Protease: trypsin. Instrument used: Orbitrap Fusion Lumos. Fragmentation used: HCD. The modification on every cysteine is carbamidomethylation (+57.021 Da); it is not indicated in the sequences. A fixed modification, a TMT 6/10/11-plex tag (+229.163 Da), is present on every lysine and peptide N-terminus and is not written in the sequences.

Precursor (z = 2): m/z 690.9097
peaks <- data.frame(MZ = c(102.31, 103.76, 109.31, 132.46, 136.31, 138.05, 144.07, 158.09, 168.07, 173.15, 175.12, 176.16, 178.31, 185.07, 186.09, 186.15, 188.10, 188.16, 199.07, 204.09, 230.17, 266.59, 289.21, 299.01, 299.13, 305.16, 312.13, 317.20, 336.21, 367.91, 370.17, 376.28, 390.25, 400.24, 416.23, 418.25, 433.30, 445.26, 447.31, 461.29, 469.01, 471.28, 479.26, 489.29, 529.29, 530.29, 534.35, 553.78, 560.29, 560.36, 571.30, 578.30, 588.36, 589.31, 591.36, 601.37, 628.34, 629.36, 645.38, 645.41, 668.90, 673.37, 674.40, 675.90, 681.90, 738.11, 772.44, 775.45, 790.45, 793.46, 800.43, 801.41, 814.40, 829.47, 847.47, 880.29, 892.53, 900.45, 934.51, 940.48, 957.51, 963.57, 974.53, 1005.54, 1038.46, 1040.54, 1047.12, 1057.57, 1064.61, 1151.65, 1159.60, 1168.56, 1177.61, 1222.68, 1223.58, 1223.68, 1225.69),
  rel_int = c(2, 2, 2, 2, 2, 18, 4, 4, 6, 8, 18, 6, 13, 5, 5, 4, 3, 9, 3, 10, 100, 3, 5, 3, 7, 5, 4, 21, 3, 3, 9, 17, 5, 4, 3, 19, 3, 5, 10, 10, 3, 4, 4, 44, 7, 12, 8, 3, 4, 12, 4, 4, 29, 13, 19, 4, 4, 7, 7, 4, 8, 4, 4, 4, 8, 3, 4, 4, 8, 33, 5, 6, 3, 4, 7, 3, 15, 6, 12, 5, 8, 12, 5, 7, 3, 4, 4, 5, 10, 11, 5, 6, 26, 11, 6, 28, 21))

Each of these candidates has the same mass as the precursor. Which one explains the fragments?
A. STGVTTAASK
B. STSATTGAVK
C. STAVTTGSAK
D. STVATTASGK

C, which is STAVTTGSAK. The b and y ion matches total 8 for A, 6 for B, 16 for C and 11 for D.

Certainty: 99%
Fragment assignments:
230.17 tag ion
489.29 b3
793.46 y6
588.36 b4
317.20 b1
591.36 y4
418.25 b2
376.28 y1
892.53 y7
963.57 y8
560.36 a4
934.51 b8
1064.61 y9
461.29 a3
447.31 y2
534.35 y3
681.90 prec-H2O++
790.45 b6
1005.54 b9
847.47 b7
289.21 a1
390.25 a2
775.45 y6-H2O
400.24 b2-H2O
829.47 b7-H2O
674.40 y5-H2O
772.44 b6-H2O
471.28 b3-H2O